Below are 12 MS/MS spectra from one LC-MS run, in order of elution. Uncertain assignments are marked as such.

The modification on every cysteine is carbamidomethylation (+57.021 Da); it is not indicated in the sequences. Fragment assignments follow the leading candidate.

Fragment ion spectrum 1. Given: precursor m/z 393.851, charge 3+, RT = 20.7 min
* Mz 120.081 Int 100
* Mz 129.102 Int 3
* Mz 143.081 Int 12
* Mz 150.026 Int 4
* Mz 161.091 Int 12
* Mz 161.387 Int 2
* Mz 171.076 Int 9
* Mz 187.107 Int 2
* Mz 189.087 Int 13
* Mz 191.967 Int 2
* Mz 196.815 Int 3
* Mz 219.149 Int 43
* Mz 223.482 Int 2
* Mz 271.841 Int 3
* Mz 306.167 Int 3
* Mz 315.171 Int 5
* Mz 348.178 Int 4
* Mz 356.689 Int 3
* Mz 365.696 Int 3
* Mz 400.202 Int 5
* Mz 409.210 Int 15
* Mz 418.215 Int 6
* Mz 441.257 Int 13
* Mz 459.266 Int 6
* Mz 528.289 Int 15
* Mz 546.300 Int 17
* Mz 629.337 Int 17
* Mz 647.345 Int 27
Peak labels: none made
Assignment: unassigned

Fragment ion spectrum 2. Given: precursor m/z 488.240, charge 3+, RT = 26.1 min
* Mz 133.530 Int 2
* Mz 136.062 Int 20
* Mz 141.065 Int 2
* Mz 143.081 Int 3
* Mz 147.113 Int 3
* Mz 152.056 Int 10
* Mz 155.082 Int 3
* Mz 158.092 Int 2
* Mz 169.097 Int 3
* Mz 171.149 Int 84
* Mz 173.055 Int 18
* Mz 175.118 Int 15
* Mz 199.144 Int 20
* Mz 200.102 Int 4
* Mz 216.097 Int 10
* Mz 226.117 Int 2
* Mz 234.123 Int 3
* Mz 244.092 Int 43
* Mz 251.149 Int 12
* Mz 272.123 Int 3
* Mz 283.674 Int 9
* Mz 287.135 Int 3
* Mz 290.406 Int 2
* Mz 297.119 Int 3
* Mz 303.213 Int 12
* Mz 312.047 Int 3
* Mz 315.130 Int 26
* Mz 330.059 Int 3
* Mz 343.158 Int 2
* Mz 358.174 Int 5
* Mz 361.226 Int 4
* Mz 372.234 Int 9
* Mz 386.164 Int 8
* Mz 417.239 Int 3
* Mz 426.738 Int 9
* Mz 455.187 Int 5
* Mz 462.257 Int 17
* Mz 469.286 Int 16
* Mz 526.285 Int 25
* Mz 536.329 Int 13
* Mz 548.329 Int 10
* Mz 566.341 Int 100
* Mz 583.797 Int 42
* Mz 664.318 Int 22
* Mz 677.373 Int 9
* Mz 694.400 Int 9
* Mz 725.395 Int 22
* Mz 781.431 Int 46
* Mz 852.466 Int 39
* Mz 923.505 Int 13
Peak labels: none made
Assignment: no confident match

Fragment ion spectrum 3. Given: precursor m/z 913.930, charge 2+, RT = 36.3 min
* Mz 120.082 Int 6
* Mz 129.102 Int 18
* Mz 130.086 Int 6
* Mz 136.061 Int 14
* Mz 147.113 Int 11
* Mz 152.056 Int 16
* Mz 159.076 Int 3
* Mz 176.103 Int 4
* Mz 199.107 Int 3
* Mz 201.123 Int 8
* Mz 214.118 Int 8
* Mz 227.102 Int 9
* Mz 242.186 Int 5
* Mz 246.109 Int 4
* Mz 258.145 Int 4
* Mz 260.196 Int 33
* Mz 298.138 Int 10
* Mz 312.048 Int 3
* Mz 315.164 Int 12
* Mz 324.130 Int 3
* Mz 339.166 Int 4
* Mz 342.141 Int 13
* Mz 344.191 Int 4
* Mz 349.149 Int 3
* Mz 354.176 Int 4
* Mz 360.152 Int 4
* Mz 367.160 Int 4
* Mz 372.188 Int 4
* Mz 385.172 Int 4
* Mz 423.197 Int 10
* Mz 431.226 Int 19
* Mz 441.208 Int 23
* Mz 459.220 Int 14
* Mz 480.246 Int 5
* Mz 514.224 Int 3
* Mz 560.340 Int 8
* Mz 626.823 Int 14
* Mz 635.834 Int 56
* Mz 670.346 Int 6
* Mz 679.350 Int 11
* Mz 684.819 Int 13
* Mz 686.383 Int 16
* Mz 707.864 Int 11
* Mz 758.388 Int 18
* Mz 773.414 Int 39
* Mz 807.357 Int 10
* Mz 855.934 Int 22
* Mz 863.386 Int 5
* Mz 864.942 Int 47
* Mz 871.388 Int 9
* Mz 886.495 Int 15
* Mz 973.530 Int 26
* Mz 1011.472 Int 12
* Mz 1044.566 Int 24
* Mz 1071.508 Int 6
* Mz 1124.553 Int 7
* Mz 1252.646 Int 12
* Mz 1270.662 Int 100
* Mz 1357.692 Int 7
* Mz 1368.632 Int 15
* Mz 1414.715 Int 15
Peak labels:
147.113 → y1 +K
260.196 → y2 +L
560.340 → y5 +KGD
871.388 → y8 +SGS(+79.97)
1071.508 → y10 +SI
1368.632 → y13 +PEA
684.819 → y13++
214.118 → b3 +GGV
315.164 → b4 +T
372.188 → b5 +G
459.220 → b6 +S
129.102 → y1-H2O
130.086 → y1-NH3
242.186 → y2-H2O
686.383 → y7-H3PO4
773.414 → y8-H3PO4
886.495 → y9-H3PO4
973.530 → y10-H3PO4
1044.566 → y11-H3PO4
1270.662 → y13-H3PO4
635.834 → y13-H3PO4++
1357.692 → y14-H3PO4
679.350 → y14-H3PO4++
1414.715 → y15-H3PO4
707.864 → y15-H3PO4++
758.388 → y16-H3PO4++
354.176 → b5-H2O
441.208 → b6-H2O
344.191 → a5
431.226 → a6
864.942 → parent-H3PO4++
159.076 → internal TG
199.107 → internal PE-CO
201.123 → internal VT
227.102 → internal PE
246.109 → internal TGS
258.145 → internal GVT
298.138 → internal PEA
385.172 → internal SPEA
Assignment: GGVTGSPEASISGS(+79.97)KGDLK
Posterior probability: 95%
Next best: GGVTGSPEASIS(+79.97)GSKGDLK (prob. 5%)
The fragments leave the site open.

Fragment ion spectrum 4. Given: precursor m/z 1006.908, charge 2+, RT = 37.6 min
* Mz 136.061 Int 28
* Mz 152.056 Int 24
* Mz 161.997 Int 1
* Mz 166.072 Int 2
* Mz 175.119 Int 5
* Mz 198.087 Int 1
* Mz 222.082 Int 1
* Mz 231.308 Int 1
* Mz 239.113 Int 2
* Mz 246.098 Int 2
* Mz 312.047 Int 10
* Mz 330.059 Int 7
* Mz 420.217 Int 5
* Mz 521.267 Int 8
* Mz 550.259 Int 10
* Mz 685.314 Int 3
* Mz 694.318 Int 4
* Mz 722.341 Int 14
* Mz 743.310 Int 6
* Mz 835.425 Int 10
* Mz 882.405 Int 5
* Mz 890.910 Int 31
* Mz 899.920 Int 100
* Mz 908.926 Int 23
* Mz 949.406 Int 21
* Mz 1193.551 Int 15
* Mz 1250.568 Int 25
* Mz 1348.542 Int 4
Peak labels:
175.119 → y1 +R
420.217 → y4 +GST
521.267 → y5 +T
722.341 → y7 +NS
835.425 → y8 +I
1348.542 → y13-H3PO4
743.310 → y14-H3PO4++
198.087 → b2-H2O
550.259 → b5-NH3
Assignment: QSLTHGS(+79.97)S(+79.97)GYINSTGSTR
Posterior probability: 40%
Next best: QSLTHGSS(+79.97)GY(+79.97)INSTGSTR (prob. 35%); QSLTHGS(+79.97)SGY(+79.97)INSTGSTR (prob. 10%)
The fragments leave the site open.

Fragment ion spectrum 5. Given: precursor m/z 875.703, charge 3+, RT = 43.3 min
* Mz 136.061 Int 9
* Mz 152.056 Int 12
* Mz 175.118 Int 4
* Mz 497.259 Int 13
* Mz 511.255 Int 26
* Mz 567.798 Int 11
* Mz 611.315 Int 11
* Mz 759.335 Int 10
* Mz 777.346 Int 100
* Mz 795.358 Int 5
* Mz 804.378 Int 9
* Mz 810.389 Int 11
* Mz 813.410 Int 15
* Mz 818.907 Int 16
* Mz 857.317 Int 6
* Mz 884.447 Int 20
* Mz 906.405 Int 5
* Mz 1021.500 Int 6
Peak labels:
175.118 → y1 +R
813.410 → b7
884.447 → b8 +A
1021.500 → b9 +H
511.255 → b9++
567.798 → b10++ +L
611.315 → b11++ +S
777.346 → y8-H3PO4
857.317 → y8-H2O
Assignment: RLLEGEDAHLSSS(+79.97)QFSSGSQSS(+79.97)R
Posterior probability: 5%
Next best: RLLEGEDAHLSSS(+79.97)QFSSGS(+79.97)QSSR (prob. 5%); RLLEGEDAHLSSS(+79.97)QFSS(+79.97)GSQSSR (prob. 5%); RLLEGEDAHLSS(+79.97)SQFSSGSQSS(+79.97)R (prob. 5%); none of these (prob. 80%)
The fragments leave the site open.

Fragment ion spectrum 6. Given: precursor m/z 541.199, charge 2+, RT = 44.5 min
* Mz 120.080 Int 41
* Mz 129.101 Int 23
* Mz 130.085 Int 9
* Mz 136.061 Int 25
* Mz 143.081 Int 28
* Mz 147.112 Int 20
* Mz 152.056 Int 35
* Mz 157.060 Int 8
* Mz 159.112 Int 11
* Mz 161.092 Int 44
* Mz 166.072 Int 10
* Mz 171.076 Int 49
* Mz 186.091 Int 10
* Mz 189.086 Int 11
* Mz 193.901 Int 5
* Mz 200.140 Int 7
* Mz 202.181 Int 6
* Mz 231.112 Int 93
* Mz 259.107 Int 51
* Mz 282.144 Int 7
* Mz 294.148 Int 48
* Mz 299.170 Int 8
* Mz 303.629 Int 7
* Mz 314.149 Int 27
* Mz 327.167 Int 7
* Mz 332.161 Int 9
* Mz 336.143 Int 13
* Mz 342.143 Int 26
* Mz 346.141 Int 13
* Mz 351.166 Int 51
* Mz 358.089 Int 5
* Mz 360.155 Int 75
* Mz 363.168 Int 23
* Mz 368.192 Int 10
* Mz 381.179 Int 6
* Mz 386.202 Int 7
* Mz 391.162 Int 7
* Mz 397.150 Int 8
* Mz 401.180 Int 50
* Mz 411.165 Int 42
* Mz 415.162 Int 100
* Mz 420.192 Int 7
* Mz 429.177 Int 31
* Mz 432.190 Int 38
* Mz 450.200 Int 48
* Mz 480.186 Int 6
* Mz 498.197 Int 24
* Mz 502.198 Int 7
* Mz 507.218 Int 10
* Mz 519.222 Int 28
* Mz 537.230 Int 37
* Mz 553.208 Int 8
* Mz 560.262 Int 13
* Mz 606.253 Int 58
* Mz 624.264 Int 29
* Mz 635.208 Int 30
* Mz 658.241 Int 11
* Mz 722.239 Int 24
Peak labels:
147.112 → y1 +K
294.148 → y2 +M(+15.99)
635.208 → y5 +SSS(+79.97)
722.239 → y6 +S
259.107 → b2 +(-17.03)-QF
360.155 → b3 +T
129.101 → y1-H2O
130.085 → y1-NH3
363.168 → y3-H3PO4
397.150 → y3-CH4SO
450.200 → y4-H3PO4
537.230 → y5-H3PO4
624.264 → y6-H3PO4
658.241 → y6-CH4SO
342.143 → b3-H2O
429.177 → b4-H2O
231.112 → a2
332.161 → a3
161.092 → internal TS-CO
171.076 → internal TS-H2O
189.086 → internal TS
120.080 → imm(F)
Assignment: (-17.03)-QFTSSSS(+79.97)M(+15.99)K
Posterior probability: 75%
Next best: (-17.03)-QFTSSS(+79.97)SM(+15.99)K (prob. 20%)
The fragments leave the site open.

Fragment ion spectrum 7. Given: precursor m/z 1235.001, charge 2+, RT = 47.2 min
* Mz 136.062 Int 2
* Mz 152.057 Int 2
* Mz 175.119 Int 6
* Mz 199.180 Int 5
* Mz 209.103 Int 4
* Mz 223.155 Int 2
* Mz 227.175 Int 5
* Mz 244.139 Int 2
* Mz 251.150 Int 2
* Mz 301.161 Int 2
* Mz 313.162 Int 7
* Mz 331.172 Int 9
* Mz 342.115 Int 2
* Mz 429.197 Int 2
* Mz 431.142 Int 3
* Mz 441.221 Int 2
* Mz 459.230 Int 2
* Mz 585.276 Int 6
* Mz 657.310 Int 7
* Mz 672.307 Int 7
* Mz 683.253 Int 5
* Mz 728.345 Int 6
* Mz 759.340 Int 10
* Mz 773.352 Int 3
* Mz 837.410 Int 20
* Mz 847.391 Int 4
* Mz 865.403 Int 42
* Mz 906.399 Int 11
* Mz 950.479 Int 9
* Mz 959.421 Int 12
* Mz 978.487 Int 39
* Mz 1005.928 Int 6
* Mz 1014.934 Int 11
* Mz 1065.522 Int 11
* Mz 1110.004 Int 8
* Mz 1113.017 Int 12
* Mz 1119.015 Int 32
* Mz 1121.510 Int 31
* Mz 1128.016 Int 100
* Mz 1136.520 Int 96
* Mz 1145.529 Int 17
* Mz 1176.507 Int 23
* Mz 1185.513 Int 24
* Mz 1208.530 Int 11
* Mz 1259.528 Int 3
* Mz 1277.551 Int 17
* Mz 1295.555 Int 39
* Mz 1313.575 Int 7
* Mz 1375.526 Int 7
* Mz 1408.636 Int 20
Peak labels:
175.119 → y1 +R
342.115 → y2 +S(+79.97)
227.175 → b2 +LL
657.310 → b6
728.345 → b7 +A
865.403 → b8 +H
978.487 → b9 +L
1065.522 → b10 +S
244.139 → y2-H3PO4
331.172 → y3-H3PO4
459.230 → y4-H3PO4
683.253 → y6-H3PO4
847.391 → b8-H2O
199.180 → a2
837.410 → a8
429.197 → internal LEGE
431.142 → internal EGED
Assignment: LLEGEDAHLSSSQFSSGS(+79.97)QSS(+79.97)R
Posterior probability: 35%
Next best: LLEGEDAHLSS(+79.97)SQFSSGSQSS(+79.97)R (prob. 15%); LLEGEDAHLSSS(+79.97)QFSSGSQSS(+79.97)R (prob. 15%); LLEGEDAHLSSSQFSS(+79.97)GSQSS(+79.97)R (prob. 10%); none of these (prob. 25%)
The fragments leave the site open.

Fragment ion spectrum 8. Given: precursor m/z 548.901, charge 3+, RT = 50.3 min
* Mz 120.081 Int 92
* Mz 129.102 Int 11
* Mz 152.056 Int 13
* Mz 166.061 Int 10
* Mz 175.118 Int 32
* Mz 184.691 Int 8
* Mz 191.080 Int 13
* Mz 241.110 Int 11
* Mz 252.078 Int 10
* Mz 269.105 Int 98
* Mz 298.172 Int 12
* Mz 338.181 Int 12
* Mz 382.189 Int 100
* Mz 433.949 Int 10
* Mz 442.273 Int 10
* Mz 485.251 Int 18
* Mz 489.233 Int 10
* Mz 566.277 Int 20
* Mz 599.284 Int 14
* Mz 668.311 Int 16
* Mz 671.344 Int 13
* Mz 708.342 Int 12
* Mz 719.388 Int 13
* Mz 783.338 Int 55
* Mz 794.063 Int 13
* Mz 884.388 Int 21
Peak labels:
175.118 → y1 +R
338.181 → y2 +Y
485.251 → y3 +F
599.284 → y4 +N
269.105 → b2 +MH
382.189 → b3 +L
566.277 → b5 +PS
668.311 → y5-H3PO4
783.338 → y6-H3PO4
884.388 → y7-H3PO4
708.342 → y12-H3PO4++
241.110 → a2
120.081 → imm(F)
Assignment: MHLPSPTDS(+79.97)NFYR
Posterior probability: 98%
Next best: none found

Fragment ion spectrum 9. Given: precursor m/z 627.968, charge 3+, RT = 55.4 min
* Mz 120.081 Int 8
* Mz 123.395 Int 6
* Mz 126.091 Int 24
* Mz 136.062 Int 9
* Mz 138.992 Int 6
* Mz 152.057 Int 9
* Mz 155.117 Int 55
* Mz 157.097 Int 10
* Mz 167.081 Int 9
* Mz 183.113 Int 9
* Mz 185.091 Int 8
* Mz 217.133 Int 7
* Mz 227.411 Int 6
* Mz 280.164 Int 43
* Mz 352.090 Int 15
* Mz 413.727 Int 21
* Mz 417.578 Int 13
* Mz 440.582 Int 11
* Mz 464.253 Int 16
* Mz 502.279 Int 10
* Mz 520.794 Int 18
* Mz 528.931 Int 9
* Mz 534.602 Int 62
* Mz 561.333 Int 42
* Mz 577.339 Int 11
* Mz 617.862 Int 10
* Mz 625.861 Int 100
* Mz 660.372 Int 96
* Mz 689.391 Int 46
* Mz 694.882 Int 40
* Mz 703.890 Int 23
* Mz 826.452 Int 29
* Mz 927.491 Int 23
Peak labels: none made
Assignment: no peptide assigned

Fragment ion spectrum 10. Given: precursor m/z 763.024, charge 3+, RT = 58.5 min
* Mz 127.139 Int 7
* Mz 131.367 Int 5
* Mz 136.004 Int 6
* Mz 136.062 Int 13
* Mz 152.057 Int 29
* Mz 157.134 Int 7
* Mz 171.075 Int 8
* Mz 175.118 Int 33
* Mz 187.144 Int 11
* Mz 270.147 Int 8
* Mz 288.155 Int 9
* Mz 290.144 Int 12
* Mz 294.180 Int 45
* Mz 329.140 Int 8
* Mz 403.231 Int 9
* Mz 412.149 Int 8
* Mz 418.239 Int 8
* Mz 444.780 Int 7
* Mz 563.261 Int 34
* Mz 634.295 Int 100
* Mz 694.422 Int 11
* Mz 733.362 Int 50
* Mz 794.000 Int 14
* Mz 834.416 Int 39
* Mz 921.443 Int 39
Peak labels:
175.118 → y1 +R
290.144 → y2 +D
403.231 → y3 +I
563.261 → y4 +C
634.295 → y5 +A
733.362 → y6 +V
834.416 → y7 +T
921.443 → y8 +S
294.180 → b3-H3PO4
288.155 → internal LSS
Assignment: T(+79.97)PLLSSLSATSNNSTVACIDR
Posterior probability: 80%
Next best: TPLLSSLSATS(+79.97)NNSTVACIDR (prob. 5%); none of these (prob. 15%)
The fragments leave the site open.

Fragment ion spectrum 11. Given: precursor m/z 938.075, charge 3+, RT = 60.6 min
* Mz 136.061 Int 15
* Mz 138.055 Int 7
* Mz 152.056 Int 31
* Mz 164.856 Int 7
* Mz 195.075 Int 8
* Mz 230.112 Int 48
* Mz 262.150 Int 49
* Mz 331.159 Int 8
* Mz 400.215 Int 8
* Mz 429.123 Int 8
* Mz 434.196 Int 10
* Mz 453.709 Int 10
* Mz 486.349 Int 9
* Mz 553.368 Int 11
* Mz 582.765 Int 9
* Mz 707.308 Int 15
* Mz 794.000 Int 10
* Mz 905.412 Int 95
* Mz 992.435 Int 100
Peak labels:
262.150 → y2 +SR
434.196 → y4 +GD
707.308 → y6 +SW
905.412 → y8 +PT
992.435 → y9 +S
230.112 → b2 +TQ
331.159 → b3 +T
Assignment: TQTPQLHFLDT(+79.97)DDEVSPTSWGDSR
Posterior probability: 55%
Next best: TQT(+79.97)PQLHFLDTDDEVSPTSWGDSR (prob. 25%); TQTPQLHFLDTDDEVS(+79.97)PTSWGDSR (prob. 5%)
The fragments leave the site open.

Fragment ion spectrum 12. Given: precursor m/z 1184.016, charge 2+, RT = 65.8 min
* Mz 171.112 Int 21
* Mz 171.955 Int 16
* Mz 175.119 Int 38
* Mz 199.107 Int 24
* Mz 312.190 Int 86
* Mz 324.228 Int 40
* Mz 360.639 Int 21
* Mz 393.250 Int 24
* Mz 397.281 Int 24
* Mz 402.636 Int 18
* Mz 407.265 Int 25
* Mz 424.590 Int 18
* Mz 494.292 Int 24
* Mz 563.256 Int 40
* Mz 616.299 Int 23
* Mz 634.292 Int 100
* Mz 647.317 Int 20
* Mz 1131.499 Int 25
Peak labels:
175.119 → y1 +R
563.256 → y4 +CID
634.292 → y5 +A
199.107 → b2 +TP
312.190 → b3 +L
1131.499 → y10-H3PO4
407.265 → b4-H2O
494.292 → b5-H3PO4
171.112 → a2
324.228 → internal PLL
Assignment: TPLLS(+79.97)SLSATSNNS(+79.97)TVACIDR
Posterior probability: 15%
Next best: TPLLSSLS(+79.97)ATSNNS(+79.97)TVACIDR (prob. 10%); TPLLSS(+79.97)LSATSNNS(+79.97)TVACIDR (prob. 10%); TPLLS(+79.97)SLSATS(+79.97)NNSTVACIDR (prob. 5%); none of these (prob. 60%)
The fragments leave the site open.

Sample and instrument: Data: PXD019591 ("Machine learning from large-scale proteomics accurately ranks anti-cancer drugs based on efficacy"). Organism(s): Homo sapiens. Experimental condition: material: cancer cell line. The protease here was trypsin. What were the spectra measured on? Q Exactive Plus.